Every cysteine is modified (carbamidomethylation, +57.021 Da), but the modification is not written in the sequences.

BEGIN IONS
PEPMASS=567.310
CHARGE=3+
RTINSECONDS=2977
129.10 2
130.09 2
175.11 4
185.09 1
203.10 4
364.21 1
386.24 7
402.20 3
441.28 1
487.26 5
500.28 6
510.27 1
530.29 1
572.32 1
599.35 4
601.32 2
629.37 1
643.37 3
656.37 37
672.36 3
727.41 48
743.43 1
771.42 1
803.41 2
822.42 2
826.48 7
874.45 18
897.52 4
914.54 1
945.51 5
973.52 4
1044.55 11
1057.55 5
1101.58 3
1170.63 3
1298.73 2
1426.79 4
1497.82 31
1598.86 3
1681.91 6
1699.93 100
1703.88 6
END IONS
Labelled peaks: precursor = 1699.93 | y8 = 727.41 | y7 = 656.37 | y15 = 1497.82 | b8 = 874.45 | b10 = 1044.55 | y9 = 826.48 | y4 = 386.24 | y5 = 500.28 | b9++ = 487.26 | y11 = 1057.55 | b9 = 973.52 | y6 = 599.35 | a2 = 175.11 | y10 = 897.52 | b2 = 203.10 | y14 = 1426.79 | y16 = 1598.86 | b11 = 1101.58 | y12 = 1170.63 | b4 = 402.20 | b6 = 643.37 | y13 = 1298.73 | y1-NH3 = 130.09 | y1-H2O = 129.10 | b7 = 803.41 | int AQKI = 441.28 | b2-H2O = 185.09 | y8++ = 364.21
Peptide: TTAQKICAVAGVNPAAK, probability 0.99
Molecular formula: C72H126N22O23S
Intensity explained: 91%
Bond coverage: 13 of 16
From protein: Small ribosomal subunit protein uS13 (rpsM, E2RY63)
Location: 28-44
Species: Pseudomonas fluorescens
Neutral mass: 1698.908 Da
Residues the ladder does not order: P14-K17

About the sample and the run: Biological source: Pseudomonas fluorescens. Sample details: material: cells; medium: BHI broth; time: 24 h growth; extract: whole-cell lysate, tryptic digest. Proteolysis was carried out with trypsin. The spectra were recorded on TripleTOF 6600.